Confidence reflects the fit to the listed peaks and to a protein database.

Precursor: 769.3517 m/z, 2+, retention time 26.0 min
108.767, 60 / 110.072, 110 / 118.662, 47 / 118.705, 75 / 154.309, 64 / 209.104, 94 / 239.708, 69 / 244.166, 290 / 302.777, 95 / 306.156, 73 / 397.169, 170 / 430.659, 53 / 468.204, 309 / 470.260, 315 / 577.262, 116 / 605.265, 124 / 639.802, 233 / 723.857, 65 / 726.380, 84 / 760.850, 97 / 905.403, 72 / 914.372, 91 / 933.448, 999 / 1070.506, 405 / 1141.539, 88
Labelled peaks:
y8: 933.448
y9 +H: 1070.506
y10 +A: 1141.539
y11++ +H: 639.802
b3 +VC[+57.0215]H: 397.169
b4 +A: 468.204
b5 +H: 605.265
parent-NH3++: 760.850
int HA: 209.104
int AHP: 306.156
imm(H): 110.072
Putative peptide: VC[+57.0215]HAHPTC[+57.0215]SEALR
Confidence: fairly high, 90%
Calculated mass: 1536.6926 Da | Mass error: -2.4 ppm | Matched intensity: 64% | Bond coverage: 4 of 12 | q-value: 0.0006 | Protein match: Dihydrolipoyl dehydrogenase (Dld, Q9VVL7) | Residues: 478-490 | Stretches of unproven order: V1-C2, P6-R13

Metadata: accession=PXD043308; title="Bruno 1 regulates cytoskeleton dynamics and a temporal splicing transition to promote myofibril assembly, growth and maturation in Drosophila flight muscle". Material from Drosophila melanogaster was analysed. Sample conditions: material: flight muscle. Peptides were produced with trypsin as the protease. Instrument used: Q Exactive HF. Fragmentation used: HCD.